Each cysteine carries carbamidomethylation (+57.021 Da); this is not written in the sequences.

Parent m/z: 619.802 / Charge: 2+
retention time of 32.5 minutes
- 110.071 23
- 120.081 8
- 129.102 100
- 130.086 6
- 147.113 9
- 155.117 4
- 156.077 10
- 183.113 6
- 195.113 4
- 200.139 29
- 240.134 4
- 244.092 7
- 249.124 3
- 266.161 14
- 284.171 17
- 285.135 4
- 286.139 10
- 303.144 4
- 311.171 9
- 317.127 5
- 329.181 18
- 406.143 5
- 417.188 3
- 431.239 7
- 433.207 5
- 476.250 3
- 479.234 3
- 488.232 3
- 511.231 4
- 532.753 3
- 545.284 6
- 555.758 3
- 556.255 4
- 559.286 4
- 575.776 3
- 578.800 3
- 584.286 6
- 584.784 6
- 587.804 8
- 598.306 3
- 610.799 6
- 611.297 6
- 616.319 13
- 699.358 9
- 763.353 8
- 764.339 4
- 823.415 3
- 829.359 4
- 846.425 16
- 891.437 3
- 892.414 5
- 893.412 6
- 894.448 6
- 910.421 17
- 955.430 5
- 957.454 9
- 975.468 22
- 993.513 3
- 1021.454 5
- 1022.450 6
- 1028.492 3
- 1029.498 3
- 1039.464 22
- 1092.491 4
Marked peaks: {"immonium H": 110.071, "immonium F": 120.081, "y1-H2O+": 129.102, "y1-NH3+": 130.086, "y1+": 147.113, "b2-NH3+": 183.113, "b2+": 200.139, "y2-H2O+": 266.161, "y2+": 284.171, "int. FH": 285.135, "b5-H2O++": 303.144, "b3-H2O+": 311.171, "b3+": 329.181, "y3+": 431.239, "b4+": 476.250, "y8-H2O++": 511.231, "y4+": 545.284, "b5-CH4SO+": 559.286, "y9-NH3++": 575.776, "y9++": 584.286, "y9++ 13C": 584.784, "prec-CH4SO++": 587.804, "prec-H2O++": 610.799, "prec-H2O++ 13C": 611.297, "y5+": 616.319, "y6-CH4SO+": 699.358, "y6+": 763.353, "y7-CH4SO+": 846.425, "b8-CH4SO+": 891.437, "y7+": 910.421, "b8+": 955.430, "y8-CH4SO+": 975.468, "y8-H2O+": 1021.454, "y8-H2O+ 13C": 1022.450, "b9-CH4SO+": 1028.492, "b9-CH4SO+ 13C": 1029.498, "y8+": 1039.464, "b9+": 1092.491}
Sequences that fit: {"AKEFM(+15.99)ANFHK": "high"}
Calculated mass: 1237.5914 Da
Bond coverage: 9 of 9
Taxon: Homo sapiens
Residues the ladder does not order: none

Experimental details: This one is from Homo sapiens. The peptides result from digestion with trypsin. Dissociation method: HCD.